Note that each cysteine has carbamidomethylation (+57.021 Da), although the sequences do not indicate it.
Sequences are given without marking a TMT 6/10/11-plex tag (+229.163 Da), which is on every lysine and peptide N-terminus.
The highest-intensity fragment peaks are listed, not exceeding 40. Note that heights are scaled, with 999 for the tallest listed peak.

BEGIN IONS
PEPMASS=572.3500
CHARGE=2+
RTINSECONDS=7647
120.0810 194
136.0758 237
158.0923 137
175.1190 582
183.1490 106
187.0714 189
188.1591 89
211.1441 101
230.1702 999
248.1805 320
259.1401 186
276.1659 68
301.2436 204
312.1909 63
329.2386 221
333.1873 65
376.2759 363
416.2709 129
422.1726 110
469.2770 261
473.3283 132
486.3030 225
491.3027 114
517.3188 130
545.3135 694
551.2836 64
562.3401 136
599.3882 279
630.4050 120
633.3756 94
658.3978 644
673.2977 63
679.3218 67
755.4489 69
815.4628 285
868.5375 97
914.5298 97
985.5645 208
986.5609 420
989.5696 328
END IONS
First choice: VSEIPLTR, 99%
Modified residues: only the fixed ones; Elemental formula: C48[13C]4H91N12[15N]O15; Calculated mass: 1142.6862 Da; Bond coverage: 7 of 7; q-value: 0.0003; Protein: Bromodomain adjacent to zinc finger domain protein 2A (BAZ2A, Q9UIF9); Position in protein: 927-934; Taxon: Homo sapiens; Order not shown by the fragments: none
Peaks accounted for: 175.1190 = y1 | 276.1659 = y2 | 486.3030 = y4 | 599.3882 = y5 | 815.4628 = y7 | 329.2386 = b1 | 416.2709 = b2 | 545.3135 = b3 | 658.3978 = b4 | 755.4489 = b5 | 868.5375 = b6 | 158.0923 = y1-NH3 | 259.1401 = y2-NH3 | 469.2770 = y4-NH3 | 301.2436 = a1 | 517.3188 = a3 | 630.4050 = a4 | 183.1490 = int. IP-CO | 211.1441 = int. IP | 312.1909 = int. PLT | 230.1702 = intact tag

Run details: The sample was sourced from Homo sapiens. Experimental condition: material: lung tissue; clinical group: never-smoker lung adenocarcinoma without EGFR or ALK alteration; extract: tryptic peptides, high-pH reversed-phase fraction, global proteome; fraction: 19. The proteins underwent trypsin digestion. Measured on Q Exactive (HCD).